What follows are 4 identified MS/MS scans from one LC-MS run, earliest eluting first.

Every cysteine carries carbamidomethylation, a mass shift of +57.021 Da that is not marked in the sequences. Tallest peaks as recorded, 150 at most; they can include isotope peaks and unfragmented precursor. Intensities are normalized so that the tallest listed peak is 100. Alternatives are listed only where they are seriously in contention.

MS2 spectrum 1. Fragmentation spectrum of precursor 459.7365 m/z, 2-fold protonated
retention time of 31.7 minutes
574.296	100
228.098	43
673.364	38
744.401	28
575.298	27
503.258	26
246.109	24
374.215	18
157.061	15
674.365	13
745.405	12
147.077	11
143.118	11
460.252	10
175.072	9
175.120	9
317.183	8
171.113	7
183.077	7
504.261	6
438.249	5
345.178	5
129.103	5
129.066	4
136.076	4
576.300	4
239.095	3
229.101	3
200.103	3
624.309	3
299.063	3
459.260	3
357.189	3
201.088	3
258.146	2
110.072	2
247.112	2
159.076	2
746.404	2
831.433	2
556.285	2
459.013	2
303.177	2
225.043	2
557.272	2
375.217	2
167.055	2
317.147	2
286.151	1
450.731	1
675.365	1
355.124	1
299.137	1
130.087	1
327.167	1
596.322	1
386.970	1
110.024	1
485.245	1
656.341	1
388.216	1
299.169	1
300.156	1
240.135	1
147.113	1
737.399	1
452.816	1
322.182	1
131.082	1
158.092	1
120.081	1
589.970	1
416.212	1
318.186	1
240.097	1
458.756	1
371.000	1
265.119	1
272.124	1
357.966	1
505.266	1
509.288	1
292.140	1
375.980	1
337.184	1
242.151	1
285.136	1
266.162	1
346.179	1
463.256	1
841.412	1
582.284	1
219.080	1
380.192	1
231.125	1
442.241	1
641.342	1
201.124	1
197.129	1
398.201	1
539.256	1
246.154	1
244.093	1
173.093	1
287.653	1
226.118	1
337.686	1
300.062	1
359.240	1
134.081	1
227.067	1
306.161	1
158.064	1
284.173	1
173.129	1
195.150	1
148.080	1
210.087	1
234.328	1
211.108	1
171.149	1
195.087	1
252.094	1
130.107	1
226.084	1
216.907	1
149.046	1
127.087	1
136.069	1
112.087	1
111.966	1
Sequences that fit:
1. SSAVAEAQR, probability 99%
Precursor mass error: +1.9 ppm | Protein match: Eukaryotic peptide chain release factor GTP-binding subunit ERF3B (GSPT2, Q8IYD1) | Location: 33-41 | Stretches of unproven order: none
What each peak is: 175.120 = y1+, 303.177 = y2+, 374.215 = y3+, 503.258 = y4+, 574.296 = y5+, 287.653 = y5++, 673.364 = y6+, 337.184 = y6++, 744.401 = y7+, 831.433 = y8+, 175.072 = b2+, 246.109 = b3+, 345.178 = b4+, 416.212 = b5+, 158.092 = y1-NH3+, 286.151 = y2-NH3+, 357.189 = y3-NH3+, 485.245 = y4-H2O+, 556.285 = y5-H2O+, 557.272 = y5-NH3+, 656.341 = y6-NH3+, 157.061 = b2-H2O+, 228.098 = b3-H2O+, 327.167 = b4-H2O+, 398.201 = b5-H2O+, 147.077 = a2+, 317.183 = a4+, 450.731 = prec-H2O++, 131.082 = internal-SA-CO, 143.118 = internal-AV-CO, 159.076 = internal-SA, 171.113 = internal-AV, 173.093 = internal-AE-CO, 183.077 = internal-AE-H2O, 200.103 = internal-AQ, 201.088 = internal-AE, 240.135 = internal-SAV-H2O, 242.151 = internal-AVA, 258.146 = internal-SAV, 272.124 = internal-AEA, 300.156 = internal-VAE, 112.087 = Imm-R-NH3, 148.080 = a2+ 13C, 158.064 = b2-H2O+ 13C, 229.101 = b3-H2O+ 13C, 247.112 = b3+ 13C, 318.186 = a4+ 13C, 337.686 = y6++ 13C, 346.179 = b4+ 13C, 375.217 = y3+ 13C, 504.261 = y4+ 13C, 505.266 = y4+ 13C2, 575.298 = y5+ 13C, 576.300 = y5+ 13C2, 674.365 = y6+ 13C, 675.365 = y6+ 13C2, 745.405 = y7+ 13C, 746.404 = y7+ 13C2

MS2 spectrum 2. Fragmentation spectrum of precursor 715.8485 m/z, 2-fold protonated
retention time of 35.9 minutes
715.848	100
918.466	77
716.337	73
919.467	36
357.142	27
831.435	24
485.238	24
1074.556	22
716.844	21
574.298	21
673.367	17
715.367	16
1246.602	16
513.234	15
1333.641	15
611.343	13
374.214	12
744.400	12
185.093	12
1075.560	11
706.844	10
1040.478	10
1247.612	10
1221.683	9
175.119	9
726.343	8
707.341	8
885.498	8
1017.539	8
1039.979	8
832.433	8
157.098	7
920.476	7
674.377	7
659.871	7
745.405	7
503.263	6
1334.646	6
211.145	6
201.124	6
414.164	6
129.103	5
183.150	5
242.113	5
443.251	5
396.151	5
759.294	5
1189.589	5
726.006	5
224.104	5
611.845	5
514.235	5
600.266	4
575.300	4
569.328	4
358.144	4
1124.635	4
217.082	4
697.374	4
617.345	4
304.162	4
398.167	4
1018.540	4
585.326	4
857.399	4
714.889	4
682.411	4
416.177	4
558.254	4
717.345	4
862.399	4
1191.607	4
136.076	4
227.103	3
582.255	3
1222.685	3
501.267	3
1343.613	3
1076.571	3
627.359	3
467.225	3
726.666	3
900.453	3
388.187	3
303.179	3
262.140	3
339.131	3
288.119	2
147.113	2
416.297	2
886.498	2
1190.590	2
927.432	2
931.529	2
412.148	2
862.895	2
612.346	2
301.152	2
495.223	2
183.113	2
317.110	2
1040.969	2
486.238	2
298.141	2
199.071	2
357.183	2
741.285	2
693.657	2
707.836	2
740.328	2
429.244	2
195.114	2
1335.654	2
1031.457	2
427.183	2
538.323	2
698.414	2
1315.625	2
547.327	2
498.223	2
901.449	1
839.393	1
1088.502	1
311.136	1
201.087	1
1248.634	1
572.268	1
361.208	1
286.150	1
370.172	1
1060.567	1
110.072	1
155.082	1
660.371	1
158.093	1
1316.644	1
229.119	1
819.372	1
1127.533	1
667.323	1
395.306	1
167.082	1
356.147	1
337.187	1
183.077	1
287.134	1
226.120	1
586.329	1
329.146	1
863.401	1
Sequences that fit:
1. PSGDGVSSAVAEAQR, probability 99%
Precursor mass error: +1.9 ppm | Protein match: Eukaryotic peptide chain release factor GTP-binding subunit ERF3B (GSPT2, Q8IYD1) | Location: 27-41 | Stretches of unproven order: none
What each peak is: 175.119 = y1+, 303.179 = y2+, 374.214 = y3+, 503.263 = y4+, 574.298 = y5+, 673.367 = y6+, 744.400 = y7+, 831.435 = y8+, 918.466 = y9+, 1017.539 = y10+, 1074.556 = y11+, 1189.589 = y12+, 1246.602 = y13+, 1333.641 = y14+, 667.323 = y14++, 185.093 = b2+, 242.113 = b3+, 357.142 = b4+, 414.164 = b5+, 513.234 = b6+, 600.266 = b7+, 857.399 = b10+, 158.093 = y1-NH3+, 286.150 = y2-NH3+, 357.183 = y3-NH3+, 900.453 = y9-H2O+, 1315.625 = y14-H2O+, 167.082 = b2-H2O+, 224.104 = b3-H2O+, 339.131 = b4-H2O+, 396.151 = b5-H2O+, 495.223 = b6-H2O+, 582.255 = b7-H2O+, 740.328 = b9-H2O+, 839.393 = b10-H2O+, 157.098 = a2+, 329.146 = a4+, 485.238 = a6+, 572.268 = a7+, 706.844 = prec-H2O++, 715.848 = prec++, 183.077 = internal-AE-H2O, 201.087 = internal-AE, 317.110 = internal-SGDG, 358.144 = b4+ 13C, 486.238 = a6+ 13C, 514.235 = b6+ 13C, 575.300 = y5+ 13C, 707.341 = prec-H2O++ 13C, 707.836 = prec-H2O++ 13C2, 745.405 = y7+ 13C, 832.433 = y8+ 13C, 901.449 = y9-H2O+ 13C, 919.467 = y9+ 13C, 920.476 = y9+ 13C2, 1018.540 = y10+ 13C, 1075.560 = y11+ 13C, 1076.571 = y11+ 13C2, 1190.590 = y12+ 13C, 1247.612 = y13+ 13C, 1334.646 = y14+ 13C, 1335.654 = y14+ 13C2

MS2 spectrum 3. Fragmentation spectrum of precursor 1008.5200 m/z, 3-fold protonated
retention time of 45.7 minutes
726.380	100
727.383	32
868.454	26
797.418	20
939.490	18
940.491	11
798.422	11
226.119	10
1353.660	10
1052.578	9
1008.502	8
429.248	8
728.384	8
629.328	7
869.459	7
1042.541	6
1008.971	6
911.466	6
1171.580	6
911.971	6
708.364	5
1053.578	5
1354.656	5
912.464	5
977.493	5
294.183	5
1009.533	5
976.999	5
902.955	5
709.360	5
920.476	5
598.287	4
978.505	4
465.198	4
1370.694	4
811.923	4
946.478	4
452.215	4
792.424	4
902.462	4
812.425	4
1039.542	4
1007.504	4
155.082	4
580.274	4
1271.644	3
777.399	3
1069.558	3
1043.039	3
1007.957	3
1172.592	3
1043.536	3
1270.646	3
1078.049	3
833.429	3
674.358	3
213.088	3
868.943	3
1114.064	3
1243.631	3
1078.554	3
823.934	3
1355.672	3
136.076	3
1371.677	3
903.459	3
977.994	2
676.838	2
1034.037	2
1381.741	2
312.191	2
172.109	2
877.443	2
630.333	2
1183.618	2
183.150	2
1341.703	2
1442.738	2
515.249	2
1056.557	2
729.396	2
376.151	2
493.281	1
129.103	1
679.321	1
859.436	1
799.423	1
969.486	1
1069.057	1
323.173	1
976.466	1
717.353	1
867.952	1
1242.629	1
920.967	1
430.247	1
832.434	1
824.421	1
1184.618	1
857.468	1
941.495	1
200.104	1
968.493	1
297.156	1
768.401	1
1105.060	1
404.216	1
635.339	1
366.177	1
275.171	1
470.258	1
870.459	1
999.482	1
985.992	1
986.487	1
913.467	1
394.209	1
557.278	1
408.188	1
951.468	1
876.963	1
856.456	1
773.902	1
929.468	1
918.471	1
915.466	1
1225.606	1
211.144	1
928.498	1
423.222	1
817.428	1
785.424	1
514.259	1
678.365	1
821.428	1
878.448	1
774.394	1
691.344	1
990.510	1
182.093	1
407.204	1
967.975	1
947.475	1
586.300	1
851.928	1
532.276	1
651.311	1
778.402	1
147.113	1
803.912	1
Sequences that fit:
1. QAPQPAVHVQGQEPLTASMLAAAPPQEQK selected as M+1, probability 85%
Protein match: Polyadenylate-binding protein 4 (PABPC4, Q13310) | Location: 540-568 | Stretches of unproven order: Q1-A2, Q4-V9, G11-E13, P14-L15
What each peak is: 147.113 = y1+, 275.171 = y2+, 404.216 = y3+, 532.276 = y4+, 629.328 = y5+, 726.380 = y6+, 797.418 = y7+, 868.454 = y8+, 939.490 = y9+, 1052.578 = y10+, 1183.618 = y11+, 1270.646 = y12+, 1341.703 = y13+, 1442.738 = y14+, 200.104 = b2+, 297.156 = b3+, 928.498 = b9+, 1056.557 = b10+, 1370.694 = b13+, 876.963 = b17++, 920.476 = b18++, 985.992 = b19++, 1042.541 = b20++, 1078.049 = b21++, 129.103 = y1-H2O+, 514.259 = y4-H2O+, 515.249 = y4-NH3+, 708.364 = y6-H2O+, 946.478 = y18-H2O++, 1242.629 = y24-NH3++, 182.093 = b2-H2O+, 407.204 = b4-H2O+, 408.188 = b4-NH3+, 674.358 = b7-H2O+, 911.466 = b9-NH3+, 1039.542 = b10-NH3+, 1353.660 = b13-NH3+, 676.838 = b13-H2O++, 832.434 = b16-H2O++, 867.952 = b17-H2O++, 976.999 = b19-H2O++, 1069.057 = b21-H2O++, 1105.060 = b22-NH3++, 172.109 = a2+, 183.150 = internal-PL-CO, 211.144 = internal-PL, 226.119 = internal-PQ, 294.183 = internal-PLT-H2O, 312.191 = internal-PLT, 323.173 = internal-PQP, 394.209 = internal-APQP, 452.215 = internal-PPQE, 493.281 = internal-PQPAV, 580.274 = internal-PPQEQ, 630.333 = internal-PQPAVH, 727.383 = y6+ 13C, 728.384 = y6+ 13C2, 798.422 = y7+ 13C, 799.423 = y7+ 13C2, 869.459 = y8+ 13C, 870.459 = y8+ 13C2, 912.464 = b9-NH3+ 13C, 913.467 = b9-NH3+ 13C2, 940.491 = y9+ 13C, 941.495 = y9+ 13C2, 977.493 = b19-H2O++ 13C, 977.994 = b19-H2O++ 13C2, 986.487 = b19++ 13C, 1043.039 = b20++ 13C, 1043.536 = b20++ 13C2, 1053.578 = y10+ 13C, 1069.558 = b21-H2O++ 13C, 1078.554 = b21++ 13C, 1184.618 = y11+ 13C, 1271.644 = y12+ 13C, 1354.656 = b13-NH3+ 13C

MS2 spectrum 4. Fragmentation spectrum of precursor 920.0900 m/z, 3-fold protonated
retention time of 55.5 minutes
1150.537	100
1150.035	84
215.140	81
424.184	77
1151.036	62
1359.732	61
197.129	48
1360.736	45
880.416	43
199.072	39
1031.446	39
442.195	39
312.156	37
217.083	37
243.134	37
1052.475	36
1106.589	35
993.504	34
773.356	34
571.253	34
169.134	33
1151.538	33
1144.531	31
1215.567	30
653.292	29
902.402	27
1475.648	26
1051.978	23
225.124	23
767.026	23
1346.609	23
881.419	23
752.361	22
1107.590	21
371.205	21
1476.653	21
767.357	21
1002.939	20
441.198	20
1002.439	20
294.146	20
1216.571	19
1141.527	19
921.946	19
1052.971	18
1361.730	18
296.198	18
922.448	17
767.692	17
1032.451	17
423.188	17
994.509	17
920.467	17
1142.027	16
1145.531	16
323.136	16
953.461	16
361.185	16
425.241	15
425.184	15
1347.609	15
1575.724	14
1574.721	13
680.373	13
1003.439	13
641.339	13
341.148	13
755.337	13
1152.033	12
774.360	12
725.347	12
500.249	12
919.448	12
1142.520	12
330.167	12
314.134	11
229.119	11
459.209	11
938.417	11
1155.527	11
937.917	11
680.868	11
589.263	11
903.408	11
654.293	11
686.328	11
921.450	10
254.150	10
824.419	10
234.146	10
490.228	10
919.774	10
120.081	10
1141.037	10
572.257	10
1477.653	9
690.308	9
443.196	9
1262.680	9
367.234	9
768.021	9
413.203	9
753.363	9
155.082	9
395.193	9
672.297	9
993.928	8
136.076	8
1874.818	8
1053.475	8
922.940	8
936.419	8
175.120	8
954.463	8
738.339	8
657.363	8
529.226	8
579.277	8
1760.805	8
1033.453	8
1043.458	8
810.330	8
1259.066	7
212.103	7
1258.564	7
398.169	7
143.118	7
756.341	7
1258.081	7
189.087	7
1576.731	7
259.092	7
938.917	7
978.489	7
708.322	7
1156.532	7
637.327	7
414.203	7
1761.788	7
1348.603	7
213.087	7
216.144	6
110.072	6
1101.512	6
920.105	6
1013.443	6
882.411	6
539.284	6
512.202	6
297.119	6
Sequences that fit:
1. ELSEPVVENGEVEMALEESWEHSK selected as M+1, probability 90%
Protein match: Eukaryotic peptide chain release factor GTP-binding subunit ERF3B (GSPT2, Q8IYD1) | Location: 131-154 | Stretches of unproven order: E1-L2, N9-E11, S23-K24
What each peak is: 234.146 = y2+, 371.205 = y3+, 500.249 = y4+, 686.328 = y5+, 773.356 = y6+, 902.402 = y7+, 1031.446 = y8+, 1144.531 = y9+, 1215.567 = y10+, 1346.609 = y11+, 1475.648 = y12+, 1574.721 = y13+, 1874.818 = y16+, 937.917 = y16++, 1002.439 = y17++, 1051.978 = y18++, 1101.512 = y19++, 1150.035 = y20++, 1258.081 = y22++, 243.134 = b2+, 330.167 = b3+, 459.209 = b4+, 1013.443 = y8-H2O+, 993.928 = y17-NH3++, 1043.458 = y18-NH3++, 1141.037 = y20-H2O++, 1141.527 = y20-NH3++, 225.124 = b2-H2O+, 312.156 = b3-H2O+, 441.198 = b4-H2O+, 637.327 = b6-H2O+, 215.140 = a2+, 169.134 = internal-PV-CO, 189.087 = internal-SE-CO, 197.129 = internal-PV, 199.072 = internal-SE-H2O, 217.083 = internal-SE, 229.119 = internal-VE, 259.092 = internal-EE, 296.198 = internal-PVV, 314.134 = internal-SEP, 413.203 = internal-SEPV, 425.241 = internal-EPVV, 539.284 = internal-PVVEN, 110.072 = Imm-H, 216.144 = a2+ 13C, 774.360 = y6+ 13C, 903.408 = y7+ 13C, 938.417 = y16++ 13C, 938.917 = y16++ 13C2, 1002.939 = y17++ 13C, 1003.439 = y17++ 13C2, 1032.451 = y8+ 13C, 1033.453 = y8+ 13C2, 1052.475 = y18++ 13C, 1052.971 = y18++ 13C2, 1053.475 = y18++ 13C3, 1142.027 = y20-NH3++ 13C, 1142.520 = y20-NH3++ 13C2, 1145.531 = y9+ 13C, 1150.537 = y20++ 13C, 1151.036 = y20++ 13C2, 1151.538 = y20++ 13C3, 1216.571 = y10+ 13C, 1347.609 = y11+ 13C, 1348.603 = y11+ 13C2, 1476.653 = y12+ 13C, 1477.653 = y12+ 13C2, 1575.724 = y13+ 13C, 1576.731 = y13+ 13C2

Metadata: Sampled organism(s): Homo sapiens. Fragmentation: HCD.